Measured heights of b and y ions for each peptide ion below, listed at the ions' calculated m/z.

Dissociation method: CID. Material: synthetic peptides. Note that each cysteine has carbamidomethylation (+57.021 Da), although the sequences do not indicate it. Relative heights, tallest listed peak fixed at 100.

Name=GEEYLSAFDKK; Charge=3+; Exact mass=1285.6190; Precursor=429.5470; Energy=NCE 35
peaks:
(138.108 2) "y(2)++"
(147.113 1) "y(1)"
(187.071 18) "b(2)"
(269.155 1) "y(4)++"
(275.208 5) "y(2)"
(304.674 2) "y(5)++"
(316.114 2) "b(3)"
(348.190 4) "y(6)++"
(390.235 1) "y(3)"
(404.732 10) "y(7)++"
(479.177 1) "b(4)"
(486.263 27) "y(8)++"
(537.303 3) "y(4)"
(550.785 100) "y(9)++"
(570.764 1) "b(10)++"
(592.261 3) "b(5)"
(608.340 1) "y(5)"
(615.306 1) "y(10)++"
(679.293 1) "b(6)"
(695.372 1) "y(6)"
(750.330 1) "b(7)"
(808.456 1) "y(7)"
(897.399 1) "b(8)"
(1012.426 1) "b(9)"

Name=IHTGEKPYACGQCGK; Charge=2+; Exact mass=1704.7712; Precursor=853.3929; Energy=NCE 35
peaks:
(251.150 8) "b(2)"
(352.198 8) "b(3)"
(364.165 8) "y(3)"
(382.208 1) "b(7)++"
(409.219 2) "b(4)"
(472.192 1) "y(8)++"
(492.223 2) "y(4)"
(538.262 18) "b(5)"
(549.245 9) "y(5)"
(649.287 4) "y(11)++"
(666.357 25) "b(6)"
(671.814 2) "b(12)++"
(709.276 15) "y(6)"
(728.321 67) "y(13)++"
(751.829 9) "b(13)++"
(763.410 3) "b(7)"
(780.313 26) "y(7)"
(780.340 26) "b(14)++"
(796.851 30) "y(14)++"
(926.473 8) "b(8)"
(943.376 3) "y(8)"
(997.510 12) "b(9)"
(1040.429 100) "y(9)"
(1157.541 8) "b(10)"
(1168.524 23) "y(10)"
(1214.562 3) "b(11)"
(1297.566 2) "y(11)"
(1342.621 8) "b(12)"
(1354.588 20) "y(12)"
(1455.635 26) "y(13)"
(1502.651 1) "b(13)"
(1559.673 1) "b(14)"

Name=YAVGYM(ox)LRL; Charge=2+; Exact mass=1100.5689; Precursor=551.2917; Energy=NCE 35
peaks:
(235.108 38) "b(2)"
(288.203 6) "y(2)"
(334.176 13) "b(3)"
(356.197 4) "y(5)++"
(384.707 1) "y(6)++"
(391.198 5) "b(4)"
(401.287 8) "y(3)"
(434.241 100) "y(7)++"
(469.760 3) "y(8)++"
(485.744 42) "b(8)++"
(548.323 1) "y(4)"
(554.261 1) "b(5)"
(701.296 3) "b(6)"
(711.386 20) "y(5)"
(768.407 84) "y(6)"
(814.380 3) "b(7)"
(867.476 48) "y(7)"
(938.513 4) "y(8)"
(970.482 1) "b(8)"